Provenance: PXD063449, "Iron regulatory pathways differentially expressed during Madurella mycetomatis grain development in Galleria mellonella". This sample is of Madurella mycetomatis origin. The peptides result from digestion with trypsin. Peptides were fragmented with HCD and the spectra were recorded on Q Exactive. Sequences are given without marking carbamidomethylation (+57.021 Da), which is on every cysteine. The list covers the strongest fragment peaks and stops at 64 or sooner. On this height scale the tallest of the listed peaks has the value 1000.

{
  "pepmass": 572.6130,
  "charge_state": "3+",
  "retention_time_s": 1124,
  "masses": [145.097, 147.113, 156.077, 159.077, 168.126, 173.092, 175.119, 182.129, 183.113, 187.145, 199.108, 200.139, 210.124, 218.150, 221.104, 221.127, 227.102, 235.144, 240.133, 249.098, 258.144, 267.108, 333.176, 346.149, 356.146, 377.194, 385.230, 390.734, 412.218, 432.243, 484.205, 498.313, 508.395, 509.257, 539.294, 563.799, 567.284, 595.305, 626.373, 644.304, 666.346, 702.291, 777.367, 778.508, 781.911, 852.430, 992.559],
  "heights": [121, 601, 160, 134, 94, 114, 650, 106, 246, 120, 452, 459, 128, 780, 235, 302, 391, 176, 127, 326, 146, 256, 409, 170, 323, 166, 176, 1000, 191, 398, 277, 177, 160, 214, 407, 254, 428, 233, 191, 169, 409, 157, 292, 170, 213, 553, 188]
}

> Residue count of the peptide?
Number of residues: 15.

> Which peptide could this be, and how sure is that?
ATKEHPEEQAYVDAK - 99%

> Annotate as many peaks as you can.
147.113: y1 +K
218.150: y2 +A
333.176: y3 +D
432.243: y4 +V
595.305: y5 +Y
666.346: y6 +A
173.092: b2 +AT
567.284: b5 +KEH
200.139: y2-18
777.367: y7-17
412.218: b4-18
145.097: a2
539.294: a5
356.146: int(PEE)
484.205: int(PEEQ)

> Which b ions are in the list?
b2 and b5.

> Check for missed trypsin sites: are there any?
n = 1; after K3.

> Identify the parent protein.
Bystin (MMYC01_209865, A0A175VQI1), residues 39 to 53.